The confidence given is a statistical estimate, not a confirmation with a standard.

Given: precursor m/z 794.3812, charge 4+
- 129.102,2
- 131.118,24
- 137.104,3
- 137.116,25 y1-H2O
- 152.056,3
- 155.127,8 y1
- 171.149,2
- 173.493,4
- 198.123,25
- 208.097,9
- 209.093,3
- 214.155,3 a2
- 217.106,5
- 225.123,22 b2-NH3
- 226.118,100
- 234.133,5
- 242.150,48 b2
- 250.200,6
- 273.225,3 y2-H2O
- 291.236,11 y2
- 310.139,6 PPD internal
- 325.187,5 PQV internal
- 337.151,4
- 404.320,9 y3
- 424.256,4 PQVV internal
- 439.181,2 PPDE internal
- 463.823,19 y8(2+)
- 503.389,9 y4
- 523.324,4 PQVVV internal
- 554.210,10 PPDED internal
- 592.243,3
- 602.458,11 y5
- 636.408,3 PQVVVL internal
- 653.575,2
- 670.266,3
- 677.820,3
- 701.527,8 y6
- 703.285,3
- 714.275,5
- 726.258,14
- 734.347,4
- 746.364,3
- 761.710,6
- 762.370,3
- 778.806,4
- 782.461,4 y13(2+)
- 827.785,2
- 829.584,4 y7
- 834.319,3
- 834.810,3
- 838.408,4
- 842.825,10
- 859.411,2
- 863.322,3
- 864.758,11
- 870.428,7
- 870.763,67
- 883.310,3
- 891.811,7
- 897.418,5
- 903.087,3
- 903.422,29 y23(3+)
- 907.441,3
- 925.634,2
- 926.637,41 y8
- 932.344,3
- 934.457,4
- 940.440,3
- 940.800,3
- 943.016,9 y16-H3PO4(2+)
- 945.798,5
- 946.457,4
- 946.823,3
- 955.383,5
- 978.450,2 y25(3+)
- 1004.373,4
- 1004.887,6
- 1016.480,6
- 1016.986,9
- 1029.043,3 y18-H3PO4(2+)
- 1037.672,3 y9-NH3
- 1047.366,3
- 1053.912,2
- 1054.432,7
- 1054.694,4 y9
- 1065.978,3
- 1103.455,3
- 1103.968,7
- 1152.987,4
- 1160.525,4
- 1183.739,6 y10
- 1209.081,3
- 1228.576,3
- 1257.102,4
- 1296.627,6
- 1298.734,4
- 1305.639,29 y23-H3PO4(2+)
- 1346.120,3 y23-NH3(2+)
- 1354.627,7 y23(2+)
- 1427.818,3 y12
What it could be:
1) IQPQPPDEDGDHS[Phospho]DK[Label:13C(6)15N(2)]EDEQPQVVVLK[Label:13C(6)15N(2)]K[Label:13C(6)15N(2)] 99%
Molecular formula: C113[13C]18H209N30[15N]6O52P | Calculated monoisotopic mass: 3173.4980 Da | Error: -0.7 ppm | Intensity explained: 42% | Bonds covered: 14 of 26 | Observed mass: 3173.496 Da | Residues the ladder does not order: I1-Q2, P3-Q4, P5-D14, E16-D17

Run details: Source organism: Homo sapiens. The mass spectrometer was Orbitrap Fusion.